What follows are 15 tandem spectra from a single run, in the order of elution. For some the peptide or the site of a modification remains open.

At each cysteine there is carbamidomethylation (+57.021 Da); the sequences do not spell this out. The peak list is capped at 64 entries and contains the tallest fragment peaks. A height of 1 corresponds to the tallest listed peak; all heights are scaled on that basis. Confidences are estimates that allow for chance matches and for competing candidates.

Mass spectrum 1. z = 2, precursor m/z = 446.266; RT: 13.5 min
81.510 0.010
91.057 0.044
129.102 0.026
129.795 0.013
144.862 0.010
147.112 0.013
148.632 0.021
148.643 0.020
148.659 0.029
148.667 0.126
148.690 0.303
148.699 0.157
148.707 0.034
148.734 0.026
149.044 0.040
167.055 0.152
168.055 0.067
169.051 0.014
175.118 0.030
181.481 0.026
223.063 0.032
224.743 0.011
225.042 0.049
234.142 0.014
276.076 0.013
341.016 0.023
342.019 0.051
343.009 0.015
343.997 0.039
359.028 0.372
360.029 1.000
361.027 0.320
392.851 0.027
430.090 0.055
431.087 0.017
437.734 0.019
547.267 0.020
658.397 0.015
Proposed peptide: KKNSLSSK
Reliability: about even
Alternative assignments: KKNSISSK [about even]
Mass alone cannot separate the I and L versions.
Assignments, assuming the first: 147.112 (y1), 234.142 (y2), 658.397 (b6), 129.102 (y1-H2O)

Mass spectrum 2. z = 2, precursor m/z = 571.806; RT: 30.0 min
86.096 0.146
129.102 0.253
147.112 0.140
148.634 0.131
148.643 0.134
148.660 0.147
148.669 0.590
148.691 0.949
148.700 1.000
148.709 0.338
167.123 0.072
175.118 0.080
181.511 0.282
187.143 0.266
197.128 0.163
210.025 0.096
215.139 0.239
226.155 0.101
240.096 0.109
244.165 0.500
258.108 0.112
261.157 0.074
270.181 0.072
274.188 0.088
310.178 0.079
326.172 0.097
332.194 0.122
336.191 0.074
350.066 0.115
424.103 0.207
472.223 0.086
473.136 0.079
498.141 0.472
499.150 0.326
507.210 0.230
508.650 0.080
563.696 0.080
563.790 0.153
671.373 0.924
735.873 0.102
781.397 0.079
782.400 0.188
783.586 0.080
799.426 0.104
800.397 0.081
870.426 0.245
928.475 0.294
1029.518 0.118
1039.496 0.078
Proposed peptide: LTEQPELANK
Reliability: almost certain
Assignments: 147.112 (y1), 261.157 (y2), 332.194 (y3), 671.373 (y6), 336.191 (y6++), 799.426 (y7), 928.475 (y8), 1029.518 (y9), 215.139 (b2), 129.102 (y1-H2O), 782.400 (y7-NH3), 197.128 (b2-H2O), 326.172 (b3-H2O), 187.143 (a2), 86.096 (imm. L/I)

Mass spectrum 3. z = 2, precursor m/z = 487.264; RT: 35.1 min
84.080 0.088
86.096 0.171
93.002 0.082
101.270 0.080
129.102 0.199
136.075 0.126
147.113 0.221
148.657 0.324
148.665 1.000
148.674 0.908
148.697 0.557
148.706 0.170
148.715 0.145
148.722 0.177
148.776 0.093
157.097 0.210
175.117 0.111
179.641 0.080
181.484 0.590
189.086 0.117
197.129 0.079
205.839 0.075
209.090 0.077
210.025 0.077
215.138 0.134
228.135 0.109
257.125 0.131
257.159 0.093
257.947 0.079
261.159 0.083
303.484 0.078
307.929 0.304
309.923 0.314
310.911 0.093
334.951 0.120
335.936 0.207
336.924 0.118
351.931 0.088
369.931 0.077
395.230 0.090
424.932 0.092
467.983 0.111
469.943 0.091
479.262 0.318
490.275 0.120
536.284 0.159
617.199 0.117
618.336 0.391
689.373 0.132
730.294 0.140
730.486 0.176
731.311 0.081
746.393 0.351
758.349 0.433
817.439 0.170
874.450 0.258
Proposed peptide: VGAGAGAAPFR
Reliability: almost certain
Assignments: 175.117 (y1), 490.275 (y4), 618.336 (y6), 689.373 (y7), 746.393 (y8), 817.439 (y9), 874.450 (y10), 157.097 (b2), 228.135 (b3), 129.102 (a2)

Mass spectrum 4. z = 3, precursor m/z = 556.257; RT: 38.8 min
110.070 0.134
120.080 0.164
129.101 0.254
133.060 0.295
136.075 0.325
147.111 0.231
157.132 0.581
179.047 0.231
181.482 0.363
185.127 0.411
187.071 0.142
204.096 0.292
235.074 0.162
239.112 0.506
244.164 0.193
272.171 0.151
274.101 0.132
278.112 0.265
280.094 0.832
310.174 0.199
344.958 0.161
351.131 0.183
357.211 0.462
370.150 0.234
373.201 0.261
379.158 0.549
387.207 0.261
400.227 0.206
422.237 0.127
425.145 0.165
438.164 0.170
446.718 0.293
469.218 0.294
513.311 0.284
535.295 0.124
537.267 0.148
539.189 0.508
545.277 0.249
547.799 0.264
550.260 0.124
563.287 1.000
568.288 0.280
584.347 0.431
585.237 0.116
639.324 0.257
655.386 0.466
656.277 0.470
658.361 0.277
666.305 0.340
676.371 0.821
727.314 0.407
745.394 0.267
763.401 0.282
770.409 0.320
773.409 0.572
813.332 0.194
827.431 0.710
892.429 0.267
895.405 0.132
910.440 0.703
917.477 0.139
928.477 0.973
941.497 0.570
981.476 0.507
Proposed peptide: THMVVANTM(ox)EDFQK
Reliability: highly likely
Assignments: 147.111 (y1), 422.237 (y3), 537.267 (y4), 666.305 (y5), 813.332 (y6), 239.112 (b2), 370.150 (b3), 469.218 (b4), 568.288 (b5), 639.324 (b6), 129.101 (y1-H2O), 110.070 (imm. H), 120.080 (imm. F)

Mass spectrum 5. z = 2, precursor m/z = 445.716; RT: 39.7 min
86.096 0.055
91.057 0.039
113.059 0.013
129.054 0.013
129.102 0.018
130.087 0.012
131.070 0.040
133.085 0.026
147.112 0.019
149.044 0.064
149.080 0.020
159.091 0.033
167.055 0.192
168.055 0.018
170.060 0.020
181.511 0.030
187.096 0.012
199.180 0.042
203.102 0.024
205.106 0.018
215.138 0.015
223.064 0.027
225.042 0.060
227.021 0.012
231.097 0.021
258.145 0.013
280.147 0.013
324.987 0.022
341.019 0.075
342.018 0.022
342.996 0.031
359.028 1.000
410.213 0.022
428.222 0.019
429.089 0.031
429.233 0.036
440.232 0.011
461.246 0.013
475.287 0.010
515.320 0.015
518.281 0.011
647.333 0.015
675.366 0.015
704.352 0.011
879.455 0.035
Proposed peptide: WADLEEK
Reliability: highly likely
Assignments: 147.112 (y1), 518.281 (y4), 704.352 (y6), 129.102 (y1-H2O), 130.087 (y1-NH3), 258.145 (y2-H2O), 86.096 (imm. L/I), 159.091 (imm. W)

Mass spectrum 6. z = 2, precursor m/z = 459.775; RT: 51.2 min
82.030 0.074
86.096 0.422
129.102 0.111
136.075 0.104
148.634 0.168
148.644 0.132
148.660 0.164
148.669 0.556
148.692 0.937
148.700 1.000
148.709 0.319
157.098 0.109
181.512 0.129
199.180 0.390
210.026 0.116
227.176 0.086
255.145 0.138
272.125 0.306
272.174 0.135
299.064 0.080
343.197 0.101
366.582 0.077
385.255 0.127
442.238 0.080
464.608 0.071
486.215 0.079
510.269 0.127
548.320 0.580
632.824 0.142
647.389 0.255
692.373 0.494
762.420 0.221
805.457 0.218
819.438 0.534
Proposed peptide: LLSSFVPR
Reliability: highly likely
Assignments: 272.174 (y2), 692.373 (y6), 805.457 (y7), 227.176 (b2), 255.145 (y2-NH3), 199.180 (a2), 86.096 (imm. L/I)
Apparently also in the isolation window: VGDVYIPR [z=2] - 157.098 (b2), 272.125 (b3), 385.255 (y3), 548.320 (y4), 647.389 (y5), 762.420 (y6), 819.438 (y7)

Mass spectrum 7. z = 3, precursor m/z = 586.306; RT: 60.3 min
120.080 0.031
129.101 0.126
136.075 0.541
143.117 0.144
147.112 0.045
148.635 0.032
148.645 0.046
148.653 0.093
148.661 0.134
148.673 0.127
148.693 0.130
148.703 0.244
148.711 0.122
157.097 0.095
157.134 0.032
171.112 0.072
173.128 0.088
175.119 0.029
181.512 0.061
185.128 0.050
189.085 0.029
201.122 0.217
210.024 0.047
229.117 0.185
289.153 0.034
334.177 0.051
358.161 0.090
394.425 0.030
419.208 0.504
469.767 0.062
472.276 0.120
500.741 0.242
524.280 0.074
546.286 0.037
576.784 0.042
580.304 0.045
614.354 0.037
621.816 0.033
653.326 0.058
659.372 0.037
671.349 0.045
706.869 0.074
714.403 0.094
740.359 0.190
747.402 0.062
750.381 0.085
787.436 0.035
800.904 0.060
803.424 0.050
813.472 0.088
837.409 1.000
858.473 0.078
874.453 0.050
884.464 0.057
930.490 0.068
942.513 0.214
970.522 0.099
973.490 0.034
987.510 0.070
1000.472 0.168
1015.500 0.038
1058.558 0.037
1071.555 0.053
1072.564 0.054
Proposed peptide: GVTSAVNIMHSSLQQGK
Reliability: highly likely
Assignments: 147.112 (y1), 747.402 (y7), 884.464 (y8), 1015.500 (y9), 621.816 (y11++), 671.349 (y12++), 706.869 (y13++), 750.381 (y14++), 800.904 (y15++), 157.097 (b2), 129.101 (a2), 580.304 (precursor-H2O+++)
Apparently also in the isolation window: VEEVELPVEK [z=2] - 229.117 (b2), 358.161 (b3), 472.276 (y4), 714.403 (y6), 813.472 (y7), 942.513 (y8), 1071.555 (y9)

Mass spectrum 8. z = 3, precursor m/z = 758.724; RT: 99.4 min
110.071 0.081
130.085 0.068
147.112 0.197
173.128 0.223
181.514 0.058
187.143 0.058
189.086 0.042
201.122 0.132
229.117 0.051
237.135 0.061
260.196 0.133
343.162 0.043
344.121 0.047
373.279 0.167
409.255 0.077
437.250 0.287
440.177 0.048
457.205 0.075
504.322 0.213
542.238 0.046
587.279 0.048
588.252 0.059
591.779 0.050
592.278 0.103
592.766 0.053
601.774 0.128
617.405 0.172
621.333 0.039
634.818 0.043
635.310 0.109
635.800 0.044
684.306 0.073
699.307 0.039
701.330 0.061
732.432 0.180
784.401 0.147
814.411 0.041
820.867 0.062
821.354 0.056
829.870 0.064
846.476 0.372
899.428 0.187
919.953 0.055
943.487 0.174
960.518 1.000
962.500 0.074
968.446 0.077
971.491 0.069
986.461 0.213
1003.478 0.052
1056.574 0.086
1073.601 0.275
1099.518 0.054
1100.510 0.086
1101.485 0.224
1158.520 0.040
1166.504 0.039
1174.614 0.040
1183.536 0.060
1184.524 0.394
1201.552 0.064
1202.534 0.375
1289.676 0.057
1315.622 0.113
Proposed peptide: VHSIEYENETLNLENTKLK
Reliability: highly likely
Assignments: 147.112 (y1), 260.196 (y2), 732.432 (y6), 237.135 (b2), 437.250 (b4), 1101.485 (b9), 1202.534 (b10), 601.774 (b10++), 1315.622 (b11), 130.085 (y1-NH3), 542.238 (b9-H2O++), 1184.524 (b10-H2O), 592.766 (b10-H2O++), 409.255 (a4), 110.071 (imm. H)

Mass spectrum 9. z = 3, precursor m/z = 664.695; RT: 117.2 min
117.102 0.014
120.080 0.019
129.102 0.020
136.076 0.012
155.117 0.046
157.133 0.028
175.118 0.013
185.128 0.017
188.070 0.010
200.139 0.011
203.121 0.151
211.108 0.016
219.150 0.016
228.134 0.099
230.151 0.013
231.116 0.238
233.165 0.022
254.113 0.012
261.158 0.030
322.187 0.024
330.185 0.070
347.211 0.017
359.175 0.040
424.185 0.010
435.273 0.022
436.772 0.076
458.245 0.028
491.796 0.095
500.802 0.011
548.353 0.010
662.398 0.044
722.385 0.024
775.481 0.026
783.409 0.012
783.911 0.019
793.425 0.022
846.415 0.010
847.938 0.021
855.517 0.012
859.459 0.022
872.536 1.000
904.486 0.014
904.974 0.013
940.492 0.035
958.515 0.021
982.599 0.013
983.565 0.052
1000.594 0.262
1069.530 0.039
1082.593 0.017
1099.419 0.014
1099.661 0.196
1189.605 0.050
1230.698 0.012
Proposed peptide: ALIEFTKPFVEEVIDNK
Reliability: highly likely
Assignments: 261.158 (y2), 846.415 (y7), 1189.605 (y10), 783.409 (y13++), 847.938 (y14++), 904.486 (y15++), 185.128 (b2), 129.102 (y1-H2O), 157.133 (a2), 120.080 (imm. F), 783.911 (y13++ iso1)
Apparently also in the isolation window: VMVQPINLIFR [z=2] - 175.118 (y1), 231.116 (b2), 322.187 (y2), 330.185 (b3), 435.273 (y3), 458.245 (b4), 548.353 (y4), 662.398 (y5), 775.481 (y6), 872.536 (y7), 1000.594 (y8), 1099.661 (y9), 1230.698 (y10)

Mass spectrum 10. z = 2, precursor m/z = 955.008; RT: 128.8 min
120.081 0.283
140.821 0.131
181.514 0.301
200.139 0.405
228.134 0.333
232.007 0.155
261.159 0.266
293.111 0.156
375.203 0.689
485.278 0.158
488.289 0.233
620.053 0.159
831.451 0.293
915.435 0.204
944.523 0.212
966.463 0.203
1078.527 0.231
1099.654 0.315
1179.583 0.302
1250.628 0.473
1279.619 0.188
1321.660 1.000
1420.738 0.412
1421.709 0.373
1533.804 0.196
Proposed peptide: VQFLDDSQKIFVVDQK
Reliability: highly likely
Assignments: 1421.709 (y12), 228.134 (b2), 375.203 (b3), 488.289 (b4), 1321.660 (b11), 1420.738 (b12), 831.451 (y7-NH3), 915.435 (b8-H2O), 200.139 (a2), 261.159 (int FL), 120.081 (imm. F)

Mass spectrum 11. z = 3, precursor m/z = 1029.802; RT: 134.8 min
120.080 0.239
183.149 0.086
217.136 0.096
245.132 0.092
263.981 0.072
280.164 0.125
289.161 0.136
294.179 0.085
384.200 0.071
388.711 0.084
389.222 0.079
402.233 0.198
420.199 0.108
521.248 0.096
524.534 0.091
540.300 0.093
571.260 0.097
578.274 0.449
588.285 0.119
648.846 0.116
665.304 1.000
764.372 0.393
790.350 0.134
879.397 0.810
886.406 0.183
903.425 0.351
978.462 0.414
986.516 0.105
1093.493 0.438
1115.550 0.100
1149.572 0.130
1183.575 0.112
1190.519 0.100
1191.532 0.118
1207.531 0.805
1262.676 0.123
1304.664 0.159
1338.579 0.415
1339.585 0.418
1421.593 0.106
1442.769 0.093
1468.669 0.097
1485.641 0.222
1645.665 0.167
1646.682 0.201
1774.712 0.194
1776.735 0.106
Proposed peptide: LMSANASDLPLSIECFMNDVDVSGTMNR
Reliability: almost certain
Assignments: 289.161 (y2), 420.199 (y3), 521.248 (y4), 578.274 (y5), 665.304 (y6), 764.372 (y7), 879.397 (y8), 978.462 (y9), 1093.493 (y10), 1207.531 (y11), 1338.579 (y12), 1485.641 (y13), 1645.665 (y14), 1774.712 (y15), 245.132 (b2), 588.285 (b6), 903.425 (b9), 1190.519 (y11-NH3), 571.260 (b6-NH3), 886.406 (b9-NH3), 1183.575 (b12-NH3), 217.136 (a2), 540.300 (int PLSIE), 120.080 (imm. F), 1191.532 (y11-NH3 iso1), 1339.585 (y12 iso1), 1646.682 (y14 iso1)

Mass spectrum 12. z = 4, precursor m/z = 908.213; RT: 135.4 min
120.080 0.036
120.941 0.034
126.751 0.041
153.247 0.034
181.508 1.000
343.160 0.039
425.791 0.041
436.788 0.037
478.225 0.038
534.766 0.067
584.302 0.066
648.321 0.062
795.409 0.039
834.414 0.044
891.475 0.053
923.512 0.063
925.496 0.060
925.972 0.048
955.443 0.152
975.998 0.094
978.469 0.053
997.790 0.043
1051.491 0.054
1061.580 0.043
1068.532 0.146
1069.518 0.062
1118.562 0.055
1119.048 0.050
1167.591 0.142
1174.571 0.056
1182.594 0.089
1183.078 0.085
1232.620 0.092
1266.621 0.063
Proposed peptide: QLNHFWEIVVQDGITLITKEEASGSSVTAEEAK
Reliability: highly likely
Assignments: 648.321 (y6), 834.414 (y8), 978.469 (y10), 975.998 (y19++), 1118.562 (y22++), 1182.594 (y23++), 955.443 (b7), 478.225 (b7++), 1068.532 (b8), 534.766 (b8++), 1167.591 (b9), 584.302 (b9++), 1051.491 (b8-NH3), 343.160 (int VQD), 120.080 (imm. F)

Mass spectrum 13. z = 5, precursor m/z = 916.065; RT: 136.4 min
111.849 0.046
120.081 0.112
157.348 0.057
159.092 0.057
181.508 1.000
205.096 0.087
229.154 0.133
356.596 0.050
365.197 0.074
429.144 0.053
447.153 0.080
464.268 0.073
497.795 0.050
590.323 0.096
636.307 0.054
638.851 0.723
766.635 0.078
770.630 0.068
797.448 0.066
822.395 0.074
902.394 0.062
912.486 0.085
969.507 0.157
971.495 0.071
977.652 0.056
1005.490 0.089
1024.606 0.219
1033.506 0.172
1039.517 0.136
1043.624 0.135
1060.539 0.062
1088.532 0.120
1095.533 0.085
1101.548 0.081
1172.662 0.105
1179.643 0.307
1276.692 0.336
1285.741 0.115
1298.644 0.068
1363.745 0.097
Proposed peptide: LNHVGDWGTQFGM(ox)LIAHLQDKFPDYLTVSPPIGDLQVFYK
Reliability: highly likely
Assignments: 797.448 (y6), 912.486 (y7), 969.507 (y8), 1179.643 (y10), 590.323 (y10++), 1276.692 (y11), 638.851 (y11++), 1363.745 (y12), 365.197 (b3), 464.268 (b4), 636.307 (b6), 822.395 (b7), 205.096 (int FG), 120.081 (imm. F), 159.092 (imm. W)

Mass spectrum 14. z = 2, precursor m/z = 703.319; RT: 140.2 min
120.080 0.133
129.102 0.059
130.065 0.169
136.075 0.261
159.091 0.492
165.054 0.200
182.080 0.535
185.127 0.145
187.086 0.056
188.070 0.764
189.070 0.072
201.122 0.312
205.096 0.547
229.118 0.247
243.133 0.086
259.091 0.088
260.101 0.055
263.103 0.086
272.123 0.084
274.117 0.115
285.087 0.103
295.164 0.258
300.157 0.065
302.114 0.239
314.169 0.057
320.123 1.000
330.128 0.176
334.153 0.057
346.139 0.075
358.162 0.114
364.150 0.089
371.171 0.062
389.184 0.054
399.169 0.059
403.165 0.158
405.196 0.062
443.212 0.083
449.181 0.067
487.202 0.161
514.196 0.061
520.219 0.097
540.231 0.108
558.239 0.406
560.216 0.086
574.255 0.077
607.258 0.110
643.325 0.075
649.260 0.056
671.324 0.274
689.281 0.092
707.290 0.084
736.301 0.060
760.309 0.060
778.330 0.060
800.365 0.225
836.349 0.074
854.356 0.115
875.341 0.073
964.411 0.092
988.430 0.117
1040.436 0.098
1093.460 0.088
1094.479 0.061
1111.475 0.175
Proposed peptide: ADLEEQLSDEEK
Reliability: highly likely
Assignments: 405.196 (y3), 520.219 (y4), 607.258 (y5), 300.157 (b3), 558.239 (b5), 129.102 (y1-H2O), 540.231 (b5-H2O)

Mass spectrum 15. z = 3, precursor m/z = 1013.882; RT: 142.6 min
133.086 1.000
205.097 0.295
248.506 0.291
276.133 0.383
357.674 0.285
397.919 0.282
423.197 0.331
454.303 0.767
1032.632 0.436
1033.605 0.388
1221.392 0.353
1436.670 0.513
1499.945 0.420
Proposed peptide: GFAFVQLSSAMDASQLLQILQSLHPPLK
Reliability: about even
Assignments: 454.303 (y4), 1032.632 (y9), 1499.945 (y13), 205.097 (b2), 276.133 (b3), 423.197 (b4)

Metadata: The sample material stems from Homo sapiens. The sample: strain: HEK293T; material: cells; genotype: overexpression of FLAG-tagged LARS; extract: anti-FLAG affinity purification, in-gel digest of LARS band. For digestion, trypsin was used. Data acquired on Orbitrap Eclipse.